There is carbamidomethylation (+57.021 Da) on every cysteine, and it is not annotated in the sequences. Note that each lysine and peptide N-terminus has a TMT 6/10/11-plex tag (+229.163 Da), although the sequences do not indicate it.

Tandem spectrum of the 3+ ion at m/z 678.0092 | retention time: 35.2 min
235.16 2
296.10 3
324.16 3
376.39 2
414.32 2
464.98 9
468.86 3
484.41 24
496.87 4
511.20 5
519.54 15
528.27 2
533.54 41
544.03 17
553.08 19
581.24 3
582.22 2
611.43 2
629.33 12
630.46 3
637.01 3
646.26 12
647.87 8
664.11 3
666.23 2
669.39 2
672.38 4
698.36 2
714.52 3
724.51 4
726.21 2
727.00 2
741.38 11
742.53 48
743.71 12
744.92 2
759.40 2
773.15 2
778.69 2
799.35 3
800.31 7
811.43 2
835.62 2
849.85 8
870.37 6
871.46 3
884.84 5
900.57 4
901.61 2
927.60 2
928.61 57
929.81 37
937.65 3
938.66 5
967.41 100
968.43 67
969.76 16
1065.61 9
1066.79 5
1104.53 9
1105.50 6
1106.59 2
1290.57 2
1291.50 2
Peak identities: 581.24 y4, 741.38 y5, 870.37 y6, 967.41 y7, 484.41 y7^2, 1104.53 y8, 553.08 y8^2, 1290.57 y9, 414.32 b2, 528.27 b3, 629.33 b4, 742.53 b5, 928.61 b6, 464.98 b6^2, 1065.61 b7, 533.54 b7^2, 544.03 y8-18^2, 611.43 b4-18, 724.51 b5-18, 714.52 a5, 900.57 a6, 646.26 y9^2 or b9^2, 630.46 b4+i, 743.71 b5+i, 871.46 y6+i, 929.81 b6+i, 968.43 y7+i, 1066.79 b7+i, 1105.50 y8+i
Peptide candidates:
  ALNTLWHPECFVCR (prob. 0.99)
Mods: only the fixed ones | Precursor mass error: +1.8 ppm | Explained intensity: 80% | Cleavages seen: 9 of 13 | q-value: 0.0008 | From protein: Paxillin (PXN, P49023) | Measured neutral mass: 2031.006 Da | Cleavage: one end was not made by the enzyme | Order taken from the database: A1-L2, F11-R14

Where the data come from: Taxonomy: Homo sapiens. Recorded for this sample: material: cell line lysate. The peptides come from proteins digested with trypsin. Instrument: Orbitrap Fusion; fragmentation: CID. Low-resolution MS/MS; allow 0.5 m/z on fragment masses.